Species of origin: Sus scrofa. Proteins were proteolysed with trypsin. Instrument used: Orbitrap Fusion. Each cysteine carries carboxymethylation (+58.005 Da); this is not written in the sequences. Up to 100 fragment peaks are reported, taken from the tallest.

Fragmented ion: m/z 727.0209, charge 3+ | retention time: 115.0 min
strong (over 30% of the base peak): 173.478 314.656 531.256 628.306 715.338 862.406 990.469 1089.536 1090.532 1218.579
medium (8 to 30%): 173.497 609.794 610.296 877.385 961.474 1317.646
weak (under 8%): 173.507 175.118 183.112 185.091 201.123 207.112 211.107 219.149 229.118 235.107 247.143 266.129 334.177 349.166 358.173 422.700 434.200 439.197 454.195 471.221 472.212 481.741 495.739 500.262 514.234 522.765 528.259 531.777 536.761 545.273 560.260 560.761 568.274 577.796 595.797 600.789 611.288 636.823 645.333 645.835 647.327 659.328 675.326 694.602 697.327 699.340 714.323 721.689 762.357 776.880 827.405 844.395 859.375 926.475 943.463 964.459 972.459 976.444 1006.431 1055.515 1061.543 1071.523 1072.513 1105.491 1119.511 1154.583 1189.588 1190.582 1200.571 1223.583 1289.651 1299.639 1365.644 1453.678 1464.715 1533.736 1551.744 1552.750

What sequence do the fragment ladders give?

For precursor m/z 727.0209 and charge 3+: neutral mass 2178.041 Da.

y-ion series, C-terminus onward, starting at 19.018 (water plus a proton):
y1 175.118: +156.100 = R
y ion 434.200: +259.082 = a mass that would fit M + Q
y ion 531.256: +97.056 = P
y ion 628.306: +97.050 = P
y ion 715.338: +87.032 = S
y ion 862.406: +147.068 = F
y ion 961.474: +99.068 = V
y ion 1189.588: +228.114 = a mass that would fit D + L/I, or E + V
What remains between the final y ion and the whole peptide (MH+)? 989.46 = an unresolved gap

b series, reading in from the N-terminus, initial value a proton (1.007):
b ion 528.259: +527.252 = an unresolved gap
b ion 675.326: +147.067 = F
b ion 762.357: +87.031 = S
b ion 877.385: +115.028 = D
b ion 990.469: +113.084 = L/I
b ion 1089.536: +99.067 = V
b ion 1218.579: +129.043 = E
b ion 1317.646: +99.067 = V
b ion 1464.715: +147.069 = F
b ion 1551.744: +87.029 = S

So far the sequence reads <527.252>FSDLVEVFSPP<259.082>R, with masses in place of the unread parts. L is written for L/I.

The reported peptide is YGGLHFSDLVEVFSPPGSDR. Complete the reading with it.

The gap of 527.252 is YGGLH, calculated 527.249.
The gap of 259.082 is GSD, calculated 259.080.
Its calculated mass is 2178.038 Da, and the precursor gives 2178.041.

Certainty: 0.99
Assigned peaks:
175.118 → y1
185.091 → int SP
201.123 → int DL-CO
207.112 → int FS-CO
219.149 → int VF-CO
229.118 → int DL
235.107 → int FS
247.143 → int VF
266.129 → y5^2+
314.656 → y6^2+
334.177 → int VFS
349.166 → y7-H2O^2+
358.173 → y7^2+
422.700 → y8-H2O^2+
434.200 → y4
439.197 → b8^2+
454.195 → int PPGSD
495.739 → b9^2+
500.262 → a5
528.259 → b5
531.256 → y5
536.761 → y10-H2O^2+
545.273 → b10^2+
600.789 → b11-H2O^2+
609.794 → b11^2+
610.296 → y6-H2O
628.306 → y6
647.327 → a6
659.328 → b12^2+
675.326 → b6
697.327 → y7-H2O
715.338 → y7
762.357 → b7
844.395 → y8-H2O
859.375 → b8-H2O
862.406 → y8
877.385 → b8
943.463 → y9-H2O
961.474 → y9
972.459 → b9-H2O
990.469 → b9
1061.543 → a10
1071.523 → b10-H2O
1072.513 → y10-H2O
1089.536 → b10
1090.532 → b10 13C
1189.588 → y11
1190.582 → a11
1200.571 → b11-H2O
1218.579 → b11
1289.651 → a12
1299.639 → b12-H2O
1317.646 → b12
1464.715 → b13
1533.736 → b14-H2O
1551.744 → b14
1552.750 → b14 13C